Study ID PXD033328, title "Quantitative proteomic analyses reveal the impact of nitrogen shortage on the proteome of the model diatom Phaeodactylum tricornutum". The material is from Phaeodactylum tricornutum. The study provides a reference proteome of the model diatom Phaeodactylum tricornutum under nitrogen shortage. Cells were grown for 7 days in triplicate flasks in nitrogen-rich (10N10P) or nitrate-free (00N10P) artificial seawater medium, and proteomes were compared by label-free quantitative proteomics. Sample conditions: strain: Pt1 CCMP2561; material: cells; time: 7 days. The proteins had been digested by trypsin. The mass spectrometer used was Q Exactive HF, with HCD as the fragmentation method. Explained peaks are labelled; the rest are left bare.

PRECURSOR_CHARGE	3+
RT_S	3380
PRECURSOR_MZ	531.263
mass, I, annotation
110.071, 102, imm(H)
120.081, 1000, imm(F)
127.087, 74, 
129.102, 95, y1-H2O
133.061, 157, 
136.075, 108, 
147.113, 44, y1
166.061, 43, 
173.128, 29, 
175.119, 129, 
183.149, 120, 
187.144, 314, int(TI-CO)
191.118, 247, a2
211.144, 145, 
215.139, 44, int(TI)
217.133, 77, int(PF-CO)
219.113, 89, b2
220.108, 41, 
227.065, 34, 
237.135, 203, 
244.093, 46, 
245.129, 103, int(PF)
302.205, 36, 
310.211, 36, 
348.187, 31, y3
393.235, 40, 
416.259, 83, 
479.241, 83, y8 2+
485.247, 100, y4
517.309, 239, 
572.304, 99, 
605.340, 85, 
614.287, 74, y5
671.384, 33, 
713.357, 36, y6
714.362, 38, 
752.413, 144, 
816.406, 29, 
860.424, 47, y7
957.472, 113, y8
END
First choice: FATISDPFVEHNSK
Match confidence: confident
PTMs: none | Monoisotopic mass: 1590.7678 Da | Bond coverage: 8 of 13 | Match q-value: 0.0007 | Protein match: Serine-threonine kinase receptor-associated protein (PTTT1_LOCUS19441, A0A8J9SUN8) | Residues: 107-120 | Protein's organism: Phaeodactylum tricornutum | Measured neutral mass: 1590.767 Da